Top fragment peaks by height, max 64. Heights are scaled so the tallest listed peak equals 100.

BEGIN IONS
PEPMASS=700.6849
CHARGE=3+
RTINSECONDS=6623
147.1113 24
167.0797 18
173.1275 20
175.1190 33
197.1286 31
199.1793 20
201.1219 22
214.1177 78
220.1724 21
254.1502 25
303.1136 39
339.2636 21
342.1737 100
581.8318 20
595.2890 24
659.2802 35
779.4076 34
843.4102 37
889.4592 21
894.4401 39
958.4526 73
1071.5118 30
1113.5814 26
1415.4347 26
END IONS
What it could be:
#1 VNQIGSLSETLDAIEM[Oxidation]AHR | high
Molecular formula: C87H146N26O32S
Mass error: +0.5 ppm
Bonds covered: 7 of 18
Neutral mass: 2099.033 Da
Ions assigned:
| m/z | ion |
|---|---|
| 173.1275 | internal SL-CO |
| 175.1190 | y1 |
| 201.1219 | internal SL |
| 214.1177 | b2 |
| 342.1737 | b3 |
| 595.2890 | y5-CH4SO |
| 659.2802 | y5 |
| 779.4076 | y7-CH4SO |
| 843.4102 | y7 |
| 894.4401 | y8-CH4SO |
| 958.4526 | y8 |
| 1071.5118 | y9 |

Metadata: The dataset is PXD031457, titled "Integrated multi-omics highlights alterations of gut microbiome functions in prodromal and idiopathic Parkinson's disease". Digestion enzyme: trypsin. The data come from Q Exactive HF.